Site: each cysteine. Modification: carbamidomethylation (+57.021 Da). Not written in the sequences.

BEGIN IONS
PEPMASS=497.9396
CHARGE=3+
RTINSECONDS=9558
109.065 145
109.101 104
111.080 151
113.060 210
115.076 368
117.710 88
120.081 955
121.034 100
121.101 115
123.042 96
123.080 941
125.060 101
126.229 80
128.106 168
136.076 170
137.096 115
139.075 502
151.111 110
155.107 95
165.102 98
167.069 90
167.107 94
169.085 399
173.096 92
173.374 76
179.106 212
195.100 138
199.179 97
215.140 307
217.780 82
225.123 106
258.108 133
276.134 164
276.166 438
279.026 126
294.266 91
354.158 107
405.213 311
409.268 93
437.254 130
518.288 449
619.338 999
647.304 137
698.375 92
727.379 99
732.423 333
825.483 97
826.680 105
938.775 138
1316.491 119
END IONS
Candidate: ELFQELLTLETR (confidence 0.99)
Formula: C67H110N16O22; Theoretical neutral mass: 1490.7981 Da; Share of listed intensity explained: 38%; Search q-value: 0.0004; Species: Mus musculus; Measured neutral mass: 1490.797 Da; Residues the ladder does not order: E1-E5, T11-R12
Annotated peaks: 120.081 [imm. F], 215.140 [a2], 225.123 [b2-18], 276.166 [y2], 405.213 [y3], 518.288 [y4], 619.338 [y5], 647.304 [b5], 732.423 [y6]

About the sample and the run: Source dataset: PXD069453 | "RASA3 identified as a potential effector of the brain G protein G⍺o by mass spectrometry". The sample was taken from Mus musculus. Recorded for this sample: material: whole brain lysate immunoprecipitate; treatment: anti-Gαo IP, GDP; dose: 100 µM nucleotide; extract: gel plug in-gel tryptic digest. Digestion of the proteins employed trypsin. Instrument: Q Exactive Plus, HCD.